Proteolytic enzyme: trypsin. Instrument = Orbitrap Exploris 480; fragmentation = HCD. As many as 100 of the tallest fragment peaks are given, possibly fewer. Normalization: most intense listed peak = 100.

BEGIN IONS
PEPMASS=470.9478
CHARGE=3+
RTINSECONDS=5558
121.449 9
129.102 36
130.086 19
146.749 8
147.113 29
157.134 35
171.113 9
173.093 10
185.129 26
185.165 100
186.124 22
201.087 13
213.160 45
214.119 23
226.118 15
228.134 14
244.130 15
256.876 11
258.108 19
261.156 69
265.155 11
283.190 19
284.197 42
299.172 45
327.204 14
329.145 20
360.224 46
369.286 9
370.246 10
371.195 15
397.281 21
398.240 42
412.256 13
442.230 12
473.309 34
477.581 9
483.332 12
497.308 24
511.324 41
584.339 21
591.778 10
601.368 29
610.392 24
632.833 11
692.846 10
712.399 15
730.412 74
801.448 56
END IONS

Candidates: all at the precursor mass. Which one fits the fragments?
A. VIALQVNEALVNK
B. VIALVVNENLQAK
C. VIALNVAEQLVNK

C. Count the b and y ions that match: 7 for A, 4 for B and 12 for C.

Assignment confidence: 0.99
Fragment assignments:
y1-H2O 129.102
y1-NH3 130.086
y1 147.113
int IA-CO 157.134
int VA 171.113
int AE-CO 173.093
int IA 185.129
a2 185.165
int NV-CO 186.124
int AE 201.087
b2 213.160
int NV 214.119
int LN 228.134
y2-NH3 244.130
int EQ 258.108
y2 261.156
b3 284.197
int ALN 299.172
int LNV 327.204
int AEQ 329.145
y3 360.224
a4 369.286
int EQL 371.195
b4 397.281
int ALNV 398.240
int IALN 412.256
int AEQL 442.230
y4 473.309
a5 483.332
b5 511.324
y5-NH3 584.339
y5 601.368
b6 610.392
y6-H2O 712.399
y6 730.412
y7 801.448